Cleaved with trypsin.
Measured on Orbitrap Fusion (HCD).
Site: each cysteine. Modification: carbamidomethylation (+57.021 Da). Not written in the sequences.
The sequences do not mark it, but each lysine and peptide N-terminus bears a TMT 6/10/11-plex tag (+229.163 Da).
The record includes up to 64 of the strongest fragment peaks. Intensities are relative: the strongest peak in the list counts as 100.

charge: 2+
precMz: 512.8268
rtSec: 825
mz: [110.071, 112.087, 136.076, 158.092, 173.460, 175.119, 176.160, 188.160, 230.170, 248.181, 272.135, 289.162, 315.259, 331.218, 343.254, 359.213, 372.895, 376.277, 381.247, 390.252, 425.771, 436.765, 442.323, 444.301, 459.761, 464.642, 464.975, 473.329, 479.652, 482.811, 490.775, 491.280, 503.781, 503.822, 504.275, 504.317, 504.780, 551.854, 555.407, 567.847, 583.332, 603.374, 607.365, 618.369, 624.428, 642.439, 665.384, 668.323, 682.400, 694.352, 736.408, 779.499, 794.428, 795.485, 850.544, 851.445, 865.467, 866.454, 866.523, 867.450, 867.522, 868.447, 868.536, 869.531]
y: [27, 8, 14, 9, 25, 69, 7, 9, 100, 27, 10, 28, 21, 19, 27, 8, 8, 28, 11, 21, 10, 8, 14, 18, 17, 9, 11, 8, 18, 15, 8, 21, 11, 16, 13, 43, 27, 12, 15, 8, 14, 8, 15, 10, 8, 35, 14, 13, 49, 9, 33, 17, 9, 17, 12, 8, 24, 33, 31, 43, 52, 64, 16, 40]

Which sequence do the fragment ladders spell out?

The 2+ precursor ion, m/z 512.8268, has neutral mass 1023.639 Da.

y ions in order from the C-terminus, measured from water plus a proton (19.018):
y1 175.119: +156.101 = R
y 583.332: +408.213 = a gap that this step does not resolve
y 682.400: +99.068 = V
Remainder from the last y ion to MH+: 342.25 = L/I with the terminal +229.16

b ladder as read from the N-terminus, with a proton (1.007) as the base:
b1 343.254: +342.247 = L/I with the terminal +229.16
b2 442.323: +99.069 = V
b3 555.407: +113.084 = L/I
b4 642.439: +87.032 = S
b5 779.499: +137.060 = H
The last b ion falls 227.14 short of MH+ minus water, which corresponds to a gap that fits A + R, or L/I + N, or Q + V (order open)

The complement of y 175.119 lies 71.04 from b 779.499: A

Matched peptide: IVISHAR. Calculated mass: 1023.639 Da. Note that the steps do not separate L from I.

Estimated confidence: firm, 98%
Assigned peaks: intact tag (230.17); y1 (175.12); y6 (682.40); parent-17^2+ (504.32); b4 (642.44); imm H (110.07); b1 (343.25); a1 (315.26); b5^2+ (390.25); b5 (779.50); parent-18^2+ (503.82); b3 (555.41); y5 (583.33); b2 (442.32); b5-18^2+ (381.25); b6^2+ (425.77); y1-17 (158.09); imm R-17 (112.09); b4-18 (624.43)